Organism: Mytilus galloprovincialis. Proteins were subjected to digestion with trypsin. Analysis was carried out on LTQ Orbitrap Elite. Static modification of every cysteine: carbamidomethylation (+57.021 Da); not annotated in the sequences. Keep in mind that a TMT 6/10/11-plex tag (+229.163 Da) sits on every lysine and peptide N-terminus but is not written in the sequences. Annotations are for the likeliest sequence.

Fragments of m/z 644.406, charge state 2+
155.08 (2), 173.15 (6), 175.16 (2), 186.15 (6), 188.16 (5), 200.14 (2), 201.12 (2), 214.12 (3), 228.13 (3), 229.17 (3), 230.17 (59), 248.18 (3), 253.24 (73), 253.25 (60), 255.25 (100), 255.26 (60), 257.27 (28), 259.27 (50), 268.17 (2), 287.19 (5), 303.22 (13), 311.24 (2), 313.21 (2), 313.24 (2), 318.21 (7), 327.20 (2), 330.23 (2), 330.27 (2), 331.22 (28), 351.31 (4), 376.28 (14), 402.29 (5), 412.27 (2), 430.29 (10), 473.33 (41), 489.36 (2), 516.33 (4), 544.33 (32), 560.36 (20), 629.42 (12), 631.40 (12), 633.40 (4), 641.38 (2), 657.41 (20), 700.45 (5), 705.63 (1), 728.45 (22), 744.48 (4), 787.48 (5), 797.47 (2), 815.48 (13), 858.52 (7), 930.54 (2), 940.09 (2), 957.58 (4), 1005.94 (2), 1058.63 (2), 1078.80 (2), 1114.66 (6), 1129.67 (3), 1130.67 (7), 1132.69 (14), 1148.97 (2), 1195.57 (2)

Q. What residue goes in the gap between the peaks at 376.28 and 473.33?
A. The match is proline (P): gap 97.05, residue mass 97.05.

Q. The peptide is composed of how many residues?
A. Peptide length = 8 residues.

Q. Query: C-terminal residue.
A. Lysine (K)

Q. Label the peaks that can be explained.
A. y1 +K (376.28) | y2 +P (473.33) | y3 +S (560.36) | y4 +A (631.40) | y5 +L (744.48) | y6 +N (858.52) | y7 +V (957.58) | b1 +T (331.22) | b2 +V (430.29) | b3 +N (544.33) | b4 +L (657.41) | b5 +A (728.45) | b6 +S (815.48) | b2-H2O (412.27) | b6-H2O (797.47) | a1 (303.22) | a2 (402.29) | a3 (516.33) | a4 (629.42) | a5 (700.45) | a6 (787.48) | int(VNL) (327.20) | cleaved tag (230.17)

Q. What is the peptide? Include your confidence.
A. TVNLASPK
Estimated confidence: 99%
Alternative assignments: nothing close

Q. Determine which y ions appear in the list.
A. y1, y2, y3, y4, y5, y6 and y7.

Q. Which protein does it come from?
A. AarF domain-containing kinase (MGAL_10B003965, A0A8B6E1U6), residues 485 to 492.

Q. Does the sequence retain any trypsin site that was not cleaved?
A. No missed sites.

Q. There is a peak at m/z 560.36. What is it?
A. m/z 560.36 is labelled y3, which refers to the last 3 residues (SPK), charge 1+.